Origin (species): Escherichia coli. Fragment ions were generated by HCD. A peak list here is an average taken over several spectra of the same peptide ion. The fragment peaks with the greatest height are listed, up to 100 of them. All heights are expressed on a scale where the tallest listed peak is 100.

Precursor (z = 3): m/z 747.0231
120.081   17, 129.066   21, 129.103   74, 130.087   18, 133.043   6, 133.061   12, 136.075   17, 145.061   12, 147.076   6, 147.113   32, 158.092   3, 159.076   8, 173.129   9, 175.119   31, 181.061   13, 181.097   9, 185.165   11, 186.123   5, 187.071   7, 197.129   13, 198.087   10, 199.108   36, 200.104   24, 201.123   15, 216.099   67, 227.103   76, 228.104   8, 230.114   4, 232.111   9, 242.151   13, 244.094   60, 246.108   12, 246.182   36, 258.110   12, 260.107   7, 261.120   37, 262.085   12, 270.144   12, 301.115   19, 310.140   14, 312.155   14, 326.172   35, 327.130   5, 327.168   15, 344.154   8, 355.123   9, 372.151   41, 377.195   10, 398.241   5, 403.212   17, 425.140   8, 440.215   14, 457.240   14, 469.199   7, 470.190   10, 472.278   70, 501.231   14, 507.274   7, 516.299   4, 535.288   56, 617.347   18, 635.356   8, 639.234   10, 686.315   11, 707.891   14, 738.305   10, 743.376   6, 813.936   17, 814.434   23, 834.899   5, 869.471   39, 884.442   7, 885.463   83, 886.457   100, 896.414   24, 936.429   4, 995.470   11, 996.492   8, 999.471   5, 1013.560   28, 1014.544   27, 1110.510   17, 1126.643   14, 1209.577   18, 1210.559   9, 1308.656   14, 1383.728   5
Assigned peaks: y1+ +K at 147.113, y2+ +V at 246.182, y4+ +PE at 472.278, y8+ at 896.414, y10+ +DV at 1110.510, y11+ +V at 1209.577, y12+ +V at 1308.656, y15++ +TC(+57.02)V at 834.899, y16++ +V at 884.442, b2+ +SG at 145.061, b3+ +T at 246.108, y1-H2O+ at 129.103, y1-NH3+ at 130.087, immonium C(cam) at 133.043
Rank 1: SGTPEVTC(+57.02)VVVDVGHDDPEVK - 0.99
Modified residues: carbamidomethylation on C8; Molecular formula: C94H151N25O36S; Theoretical neutral mass: 2238.0474 Da; Bonds covered: 11 of 20